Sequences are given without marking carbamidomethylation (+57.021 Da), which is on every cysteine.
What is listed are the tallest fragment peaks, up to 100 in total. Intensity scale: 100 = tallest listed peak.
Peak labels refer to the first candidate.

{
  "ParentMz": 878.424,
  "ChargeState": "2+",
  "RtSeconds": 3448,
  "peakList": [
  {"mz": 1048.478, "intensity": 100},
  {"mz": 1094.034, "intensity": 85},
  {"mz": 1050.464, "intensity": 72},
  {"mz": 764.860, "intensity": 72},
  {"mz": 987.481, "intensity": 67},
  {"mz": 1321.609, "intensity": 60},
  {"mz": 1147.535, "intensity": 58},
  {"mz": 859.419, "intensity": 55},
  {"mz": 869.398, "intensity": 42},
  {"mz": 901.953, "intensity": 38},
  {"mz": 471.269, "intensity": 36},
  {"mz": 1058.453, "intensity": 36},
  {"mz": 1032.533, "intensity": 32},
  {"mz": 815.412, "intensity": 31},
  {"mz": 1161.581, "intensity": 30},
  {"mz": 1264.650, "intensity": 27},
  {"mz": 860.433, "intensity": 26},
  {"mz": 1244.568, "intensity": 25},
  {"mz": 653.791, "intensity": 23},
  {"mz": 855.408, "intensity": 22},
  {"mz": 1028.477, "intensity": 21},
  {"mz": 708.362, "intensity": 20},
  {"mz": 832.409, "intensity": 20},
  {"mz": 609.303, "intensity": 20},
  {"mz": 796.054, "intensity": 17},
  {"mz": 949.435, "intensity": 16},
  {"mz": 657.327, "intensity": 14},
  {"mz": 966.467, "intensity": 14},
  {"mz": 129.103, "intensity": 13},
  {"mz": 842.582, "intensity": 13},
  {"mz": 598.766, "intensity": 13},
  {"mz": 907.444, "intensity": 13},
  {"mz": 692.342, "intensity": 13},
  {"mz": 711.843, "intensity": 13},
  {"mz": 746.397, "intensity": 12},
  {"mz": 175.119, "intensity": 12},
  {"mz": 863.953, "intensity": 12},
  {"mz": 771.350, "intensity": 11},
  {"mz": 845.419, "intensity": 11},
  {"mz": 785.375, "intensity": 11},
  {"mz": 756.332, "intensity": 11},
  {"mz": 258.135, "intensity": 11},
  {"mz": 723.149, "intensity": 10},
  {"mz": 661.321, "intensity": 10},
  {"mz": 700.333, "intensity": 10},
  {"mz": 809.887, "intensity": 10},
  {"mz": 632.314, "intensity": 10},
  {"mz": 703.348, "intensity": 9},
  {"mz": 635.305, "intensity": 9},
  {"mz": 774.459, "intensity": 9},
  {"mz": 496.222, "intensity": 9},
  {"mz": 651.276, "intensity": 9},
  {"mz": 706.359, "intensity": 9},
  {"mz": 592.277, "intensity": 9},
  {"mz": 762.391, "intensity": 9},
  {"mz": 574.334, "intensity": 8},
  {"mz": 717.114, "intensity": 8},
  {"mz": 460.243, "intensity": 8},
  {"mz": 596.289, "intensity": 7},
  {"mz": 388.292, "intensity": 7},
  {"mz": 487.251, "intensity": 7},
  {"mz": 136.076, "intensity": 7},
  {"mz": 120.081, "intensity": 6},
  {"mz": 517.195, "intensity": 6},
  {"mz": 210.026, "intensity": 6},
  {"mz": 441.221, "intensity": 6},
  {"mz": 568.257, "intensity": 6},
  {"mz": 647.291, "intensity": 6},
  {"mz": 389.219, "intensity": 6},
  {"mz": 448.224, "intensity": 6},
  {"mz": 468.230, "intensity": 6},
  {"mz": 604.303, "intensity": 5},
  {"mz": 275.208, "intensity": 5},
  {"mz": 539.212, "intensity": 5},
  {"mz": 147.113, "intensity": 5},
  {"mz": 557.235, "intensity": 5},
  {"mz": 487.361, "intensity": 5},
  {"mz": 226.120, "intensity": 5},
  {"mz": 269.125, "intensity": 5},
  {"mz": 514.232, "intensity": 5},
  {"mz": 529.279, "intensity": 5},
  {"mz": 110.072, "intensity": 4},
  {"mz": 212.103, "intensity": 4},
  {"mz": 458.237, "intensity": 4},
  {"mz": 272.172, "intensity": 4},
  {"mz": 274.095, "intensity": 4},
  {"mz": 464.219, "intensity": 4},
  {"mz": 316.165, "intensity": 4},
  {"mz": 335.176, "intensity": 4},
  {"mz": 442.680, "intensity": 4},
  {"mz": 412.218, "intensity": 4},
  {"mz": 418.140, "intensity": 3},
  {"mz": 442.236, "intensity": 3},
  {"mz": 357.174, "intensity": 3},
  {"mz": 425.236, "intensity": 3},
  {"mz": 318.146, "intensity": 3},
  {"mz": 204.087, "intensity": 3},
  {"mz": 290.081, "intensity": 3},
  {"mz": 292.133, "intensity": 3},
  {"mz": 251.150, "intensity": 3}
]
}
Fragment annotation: -
Ranking: no reliable match
Neutral mass: 1754.833 Da

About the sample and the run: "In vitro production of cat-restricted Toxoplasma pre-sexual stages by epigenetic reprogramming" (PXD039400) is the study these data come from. The study's record names Homo sapiens and Toxoplasma gondii RH. Cleavage enzyme: trypsin. MS used: Q Exactive HF.